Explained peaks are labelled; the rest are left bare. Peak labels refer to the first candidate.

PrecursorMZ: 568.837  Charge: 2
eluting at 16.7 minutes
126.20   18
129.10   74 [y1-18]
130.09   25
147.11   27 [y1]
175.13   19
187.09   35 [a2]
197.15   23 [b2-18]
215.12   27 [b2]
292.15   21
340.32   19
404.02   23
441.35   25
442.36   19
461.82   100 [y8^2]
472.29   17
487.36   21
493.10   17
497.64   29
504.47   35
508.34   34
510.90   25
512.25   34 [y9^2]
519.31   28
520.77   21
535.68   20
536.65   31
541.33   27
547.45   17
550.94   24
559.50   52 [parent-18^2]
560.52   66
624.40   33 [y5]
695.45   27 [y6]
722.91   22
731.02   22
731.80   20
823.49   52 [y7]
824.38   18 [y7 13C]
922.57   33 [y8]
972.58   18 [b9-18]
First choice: LTVQATKFTK
Confidence: 0.99
Alternatives: nothing close
PTMs: none; Calculated monoisotopic mass: 1135.6601 Da; Precursor neutral mass: 1135.659 Da; Stretches of unproven order: T6-T9

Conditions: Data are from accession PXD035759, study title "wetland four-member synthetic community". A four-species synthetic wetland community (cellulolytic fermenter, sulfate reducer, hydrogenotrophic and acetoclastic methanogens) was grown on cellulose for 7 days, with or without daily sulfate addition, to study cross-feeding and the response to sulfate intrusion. The sample: organism: Ruminiclostridium cellulolyticum + Desulfovibrio vulgaris + Methanospirillum hungatei + Methanosaeta concilii; strain: H10 + Hildenborough + JF-1 + GP6; material: cells (quad-culture cell pellet); medium: modified VM medium with 10 g/L cellulose. Proteins were cut into peptides with trypsin. The instrument in this experiment was LTQ Orbitrap Elite; ions were fragmented by HCD. Low-resolution MS/MS; allow 0.5 m/z on fragment masses.